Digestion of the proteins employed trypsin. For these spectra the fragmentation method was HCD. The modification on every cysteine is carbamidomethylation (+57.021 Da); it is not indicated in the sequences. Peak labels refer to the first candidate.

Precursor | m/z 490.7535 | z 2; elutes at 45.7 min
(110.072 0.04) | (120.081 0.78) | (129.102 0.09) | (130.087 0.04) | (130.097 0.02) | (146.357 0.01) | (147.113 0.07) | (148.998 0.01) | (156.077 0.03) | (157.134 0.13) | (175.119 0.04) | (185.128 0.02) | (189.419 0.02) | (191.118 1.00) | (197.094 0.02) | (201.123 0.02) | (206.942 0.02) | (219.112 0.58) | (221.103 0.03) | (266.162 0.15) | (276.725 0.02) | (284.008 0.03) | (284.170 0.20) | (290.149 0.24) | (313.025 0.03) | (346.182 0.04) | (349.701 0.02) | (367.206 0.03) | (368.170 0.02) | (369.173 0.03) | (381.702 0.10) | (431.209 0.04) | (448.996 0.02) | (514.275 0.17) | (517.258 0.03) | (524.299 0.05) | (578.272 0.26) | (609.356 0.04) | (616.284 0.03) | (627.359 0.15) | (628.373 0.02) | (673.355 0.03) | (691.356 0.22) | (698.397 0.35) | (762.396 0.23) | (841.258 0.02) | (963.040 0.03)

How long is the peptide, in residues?
Number of residues: 8.

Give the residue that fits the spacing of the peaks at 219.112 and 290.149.
The step is 71.037; alanine (A) has residue mass 71.037 and matches it.

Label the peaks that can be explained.
147.113: y1; 284.170: y2; 431.209: y3; 578.272: y4; 691.356: y5; 346.182: y5 2+; 762.396: y6; 381.702: y6 2+; 219.112: b2; 290.149: b3; 129.102: y1-H2O; 130.087: y1-NH3; 266.162: y2-H2O; 367.206: y3-CH4SO; 514.275: y4-CH4SO; 627.359: y5-CH4SO; 698.397: y6-CH4SO; 349.701: y6-CH4SO 2+; 191.118: a2; 157.134: int(AL-CO); 185.128: int(AL); 110.072: H immonium; 120.081: F immonium

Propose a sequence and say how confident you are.
AFALFM(ox)HK
Conf.: 0.99
Next best: -

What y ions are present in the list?
y1, y2, y3, y4, y5 and y6.

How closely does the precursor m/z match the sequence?
The m/z should be 490.7548 in theory, so the error is -2.6 ppm.

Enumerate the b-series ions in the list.
b2 and b3.